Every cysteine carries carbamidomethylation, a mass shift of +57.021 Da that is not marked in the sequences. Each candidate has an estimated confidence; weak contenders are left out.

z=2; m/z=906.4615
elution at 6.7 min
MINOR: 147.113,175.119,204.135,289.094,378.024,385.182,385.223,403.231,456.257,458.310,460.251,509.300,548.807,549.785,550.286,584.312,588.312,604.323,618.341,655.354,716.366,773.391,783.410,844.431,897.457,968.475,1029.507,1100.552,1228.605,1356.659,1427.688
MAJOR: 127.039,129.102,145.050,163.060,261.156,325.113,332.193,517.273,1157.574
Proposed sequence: KAGGAAGAAGAGGAAGGAAGGAAGGK (very high, 99%)
Modified residues: none
Molecular formula: C72H122N28O27
Calculated mass: 1810.9034 Da
Precursor mass error: +2.8 ppm
Explained intensity: 49%
Bond coverage: 18 of 25
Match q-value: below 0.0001
Protein match: Flagellar associated protein (CHLRE_12g536600v5, A0A2K3D574)
Measured neutral mass: 1810.908 Da
Residues the ladder does not order: K1-A5, G7-A8, G17-A18
Fragment matches: y4 332.193, y7 517.273, y3 261.156, y1-H2O 129.102, y17 1157.574, y15 1029.507, y18 1228.605, y8 588.312, y12 844.431, y11 773.391, b9 655.354, y5 403.231, b8 584.312, b6 456.257, b11 783.410, b5 385.223, y20 1356.659, b13 897.457, y1 147.113, y2 204.135, y10 716.366, y16 1100.552, y21 1427.688, y6 460.251

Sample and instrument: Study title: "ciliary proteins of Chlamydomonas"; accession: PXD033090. The specimen is from Chlamydomonas reinhardtii. Cilia isolated by pH shock deciliation and sucrose gradient; RIPA lysis, acetone precipitation, reduction/alkylation, trypsin digestion in SDC; nano-LC C18 (EASY-nLC1200) on Q Exactive HF-X, DDA top 20 HCD; label-free quantification. Experimental condition: strain: 21gr (CC-1690, mt+); genotype: wild type; material: cilia. Proteins were subjected to digestion with trypsin. Fragment ions were generated by HCD.